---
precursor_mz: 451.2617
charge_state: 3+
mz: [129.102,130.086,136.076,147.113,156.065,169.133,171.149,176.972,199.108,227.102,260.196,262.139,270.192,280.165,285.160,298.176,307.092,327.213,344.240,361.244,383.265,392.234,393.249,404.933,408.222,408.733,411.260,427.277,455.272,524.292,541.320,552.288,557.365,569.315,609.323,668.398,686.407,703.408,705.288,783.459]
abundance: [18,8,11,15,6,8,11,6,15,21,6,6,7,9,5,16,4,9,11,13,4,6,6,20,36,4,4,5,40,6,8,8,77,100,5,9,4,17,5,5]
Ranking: {"RIGQNPEPVTIK": 0.99}
PTMs: none
Intensity explained: 71%
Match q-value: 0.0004
Order taken from the database: R1-I2, P8-V9
Fragment matches:
y1: 147.11
y2: 260.20
y3: 361.24
y5: 557.37
y6: 686.41
y7: 783.46
y7^2: 392.23
b2: 270.19
b3: 327.21
b4: 455.27
b5: 569.32
b5^2: 285.16
y1-H2O: 129.10
y1-NH3: 130.09
y6-H2O: 668.40
b5-NH3: 552.29
a4: 427.28
a5: 541.32
int(PE-CO): 199.11
int(PE): 227.10
int(PVT-H2O): 280.17
int(PVT): 298.18
int(PVTI): 411.26

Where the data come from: The sample comes from Synechocystis sp. PCC 6803. Sample conditions: strain: PCC 6803 wild type; material: cells; genotype: wild type carrying rhamnose-inducible FLAG-tagged protein plasmid; medium: CD medium, high-density cultivation; time: 24 h after rhamnose induction; extract: anti-FLAG co-immunoprecipitation eluate. Enzyme used for proteolysis: trypsin. The measurements were made on Q Exactive HF. The software merged each recognised isotope cluster into one peak at charge 1.